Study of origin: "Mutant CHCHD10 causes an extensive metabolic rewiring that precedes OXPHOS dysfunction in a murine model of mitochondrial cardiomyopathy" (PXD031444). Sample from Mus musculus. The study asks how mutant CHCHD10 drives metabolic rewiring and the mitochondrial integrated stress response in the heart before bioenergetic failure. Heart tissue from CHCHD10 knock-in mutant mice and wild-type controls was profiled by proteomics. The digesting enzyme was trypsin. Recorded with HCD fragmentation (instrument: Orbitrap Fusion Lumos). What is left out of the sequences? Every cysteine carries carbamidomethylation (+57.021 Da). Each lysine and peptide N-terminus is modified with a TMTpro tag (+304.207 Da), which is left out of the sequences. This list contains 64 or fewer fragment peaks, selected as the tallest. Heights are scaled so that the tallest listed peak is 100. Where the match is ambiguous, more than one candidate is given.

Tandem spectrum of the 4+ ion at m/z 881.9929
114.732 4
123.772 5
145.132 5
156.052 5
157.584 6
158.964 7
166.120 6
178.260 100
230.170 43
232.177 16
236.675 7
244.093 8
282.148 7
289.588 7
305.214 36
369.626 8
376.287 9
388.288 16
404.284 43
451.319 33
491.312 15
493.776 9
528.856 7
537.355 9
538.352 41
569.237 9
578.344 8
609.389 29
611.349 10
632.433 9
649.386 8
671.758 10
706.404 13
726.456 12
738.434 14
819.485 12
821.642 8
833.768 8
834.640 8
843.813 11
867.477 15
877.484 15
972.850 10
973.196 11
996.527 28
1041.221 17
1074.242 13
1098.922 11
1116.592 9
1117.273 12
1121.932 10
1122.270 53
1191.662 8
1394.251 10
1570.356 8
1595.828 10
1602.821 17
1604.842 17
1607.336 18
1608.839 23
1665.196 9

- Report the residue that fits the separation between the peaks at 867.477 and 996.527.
  Delta = 129.050; match: glutamate (E) (residue mass 129.043).

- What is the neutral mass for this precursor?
  3523.942 Da, where the mass equals 4 times (m/z − 1.00728).

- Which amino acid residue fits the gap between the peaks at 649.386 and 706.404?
  The gap comes to 57.018. The residue that fits is glycine (G), residue mass 57.021.

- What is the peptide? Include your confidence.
  VSSAGLSLKKEEEEEEEEASK
Est. probability: 99%

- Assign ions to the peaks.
  cleaved tag 305.214; a1 376.287; b1 404.284; y1 451.319; b2 491.312; y2 538.352; b3 578.344; y3 609.389; b4 649.386; b11(3+) 671.758; b5 706.404; b9(2+) 726.456; y4 738.434; b6 819.485; b15(3+) 843.813; y5 867.477; parent-18(4+) 877.484; b18(3+) 972.850; y6 996.527; y20(3+) 1041.221; b17(2+) 1394.251

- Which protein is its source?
  Alpha-internexin (Ina, P46660), residues 439 to 459.

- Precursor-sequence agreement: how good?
  We calculate m/z 881.9886, so the error is +4.9 ppm.

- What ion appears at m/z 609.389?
  m/z 609.389 corresponds to y3, i.e. the last 3 residues (ASK), charge 1+.